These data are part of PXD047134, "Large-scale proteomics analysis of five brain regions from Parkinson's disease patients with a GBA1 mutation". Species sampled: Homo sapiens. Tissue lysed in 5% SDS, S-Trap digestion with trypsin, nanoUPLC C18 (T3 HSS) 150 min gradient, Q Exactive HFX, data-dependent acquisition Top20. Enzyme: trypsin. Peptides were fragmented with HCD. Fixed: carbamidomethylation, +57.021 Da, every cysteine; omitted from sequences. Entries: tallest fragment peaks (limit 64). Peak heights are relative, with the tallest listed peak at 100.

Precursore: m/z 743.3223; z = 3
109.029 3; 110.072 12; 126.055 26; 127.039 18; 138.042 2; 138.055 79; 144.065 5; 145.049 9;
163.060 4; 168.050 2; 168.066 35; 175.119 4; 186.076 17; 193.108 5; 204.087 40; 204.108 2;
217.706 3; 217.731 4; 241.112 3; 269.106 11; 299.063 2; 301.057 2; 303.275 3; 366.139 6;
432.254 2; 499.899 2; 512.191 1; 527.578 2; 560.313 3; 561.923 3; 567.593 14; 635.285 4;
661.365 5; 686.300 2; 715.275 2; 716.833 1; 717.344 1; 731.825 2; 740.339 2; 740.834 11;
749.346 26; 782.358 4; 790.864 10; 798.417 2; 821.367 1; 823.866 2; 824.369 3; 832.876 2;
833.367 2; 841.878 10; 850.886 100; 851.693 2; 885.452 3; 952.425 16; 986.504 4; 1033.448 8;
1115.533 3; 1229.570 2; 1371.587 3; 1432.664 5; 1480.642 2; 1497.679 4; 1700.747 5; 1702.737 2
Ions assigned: 110.072: H immonium, 138.055: HexNAc fragment, 144.065: HexNAc fragment, 168.066: HexNAc-2H2O, 175.119: y_1, 186.076: HexNAc-H2O, 204.087: HexNAc, 241.112: a_2, 269.106: b_2, 366.139: HexHexNAc, 432.254: y_4, 499.899: Y0³⁺, 512.191: b_4, 560.313: y_5, 567.593: Y1³⁺, 635.285: Y2³⁺, 661.365: y_6, 749.346: Y0²⁺, 798.417: y_7, 850.886: Y1²⁺, 885.452: y_8, 952.425: Y2²⁺, 986.504: y_9, 1033.448: Y3²⁺, 1115.533: y_10, 1229.570: y_11, 1497.679: Y0, 1700.747: Y1
Candidate: HMNETSHTQGSLR, glycosylated (about 730 Da of glycan, composition uncertain)
Probability: 90%
Observed mass: 2226.945 Da